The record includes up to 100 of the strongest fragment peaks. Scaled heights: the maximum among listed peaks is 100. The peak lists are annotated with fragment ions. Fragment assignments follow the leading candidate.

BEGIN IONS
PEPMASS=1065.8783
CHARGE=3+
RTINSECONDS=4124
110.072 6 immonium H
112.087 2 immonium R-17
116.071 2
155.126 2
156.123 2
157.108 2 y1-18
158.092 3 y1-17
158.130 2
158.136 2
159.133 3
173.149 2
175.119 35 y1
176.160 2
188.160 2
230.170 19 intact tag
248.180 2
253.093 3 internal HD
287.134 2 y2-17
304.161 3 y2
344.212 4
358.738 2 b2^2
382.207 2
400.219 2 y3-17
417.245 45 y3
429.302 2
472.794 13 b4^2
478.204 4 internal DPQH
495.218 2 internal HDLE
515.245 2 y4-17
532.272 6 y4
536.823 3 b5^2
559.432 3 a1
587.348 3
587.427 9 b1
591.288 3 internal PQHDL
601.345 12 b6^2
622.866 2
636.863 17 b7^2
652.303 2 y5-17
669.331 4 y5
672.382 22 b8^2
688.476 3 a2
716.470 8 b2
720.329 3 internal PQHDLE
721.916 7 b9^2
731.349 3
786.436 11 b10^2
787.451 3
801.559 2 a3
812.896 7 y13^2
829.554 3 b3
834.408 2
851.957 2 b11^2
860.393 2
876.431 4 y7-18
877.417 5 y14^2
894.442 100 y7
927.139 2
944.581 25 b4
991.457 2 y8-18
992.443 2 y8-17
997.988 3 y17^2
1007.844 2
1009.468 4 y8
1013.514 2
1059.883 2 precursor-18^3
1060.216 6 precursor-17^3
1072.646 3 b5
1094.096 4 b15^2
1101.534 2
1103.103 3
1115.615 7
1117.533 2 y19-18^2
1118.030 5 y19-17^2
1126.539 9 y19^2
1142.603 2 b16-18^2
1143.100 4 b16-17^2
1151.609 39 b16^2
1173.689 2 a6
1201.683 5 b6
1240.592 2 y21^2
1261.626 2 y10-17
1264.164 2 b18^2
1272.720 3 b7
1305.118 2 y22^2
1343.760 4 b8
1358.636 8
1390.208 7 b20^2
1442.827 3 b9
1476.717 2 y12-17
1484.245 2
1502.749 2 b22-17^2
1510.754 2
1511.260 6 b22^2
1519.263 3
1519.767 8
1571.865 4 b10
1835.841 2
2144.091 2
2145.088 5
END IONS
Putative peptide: [+229.1629]-K[+229.1629]EIDQEAAVEMSQLRDPQHDLER
Match confidence: 0.99
Mods: a TMT 6/10/11-plex tag on the N-terminus and a TMT 6/10/11-plex tag on K1
Mass error: -8.3 ppm
Explained intensity: 85%
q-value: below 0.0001
Order not fixed by the main ion series: S12-R15, P17-Q18

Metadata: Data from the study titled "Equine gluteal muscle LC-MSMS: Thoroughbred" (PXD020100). The sample was obtained from Equus caballus. Experimental condition: strain: Thoroughbred; material: gluteus medius muscle; mixed groups: 5 RER-susceptible and 5 control horses in one TMT11 multiplex. Proteolysis was carried out with trypsin. The instrument was Q Exactive HF.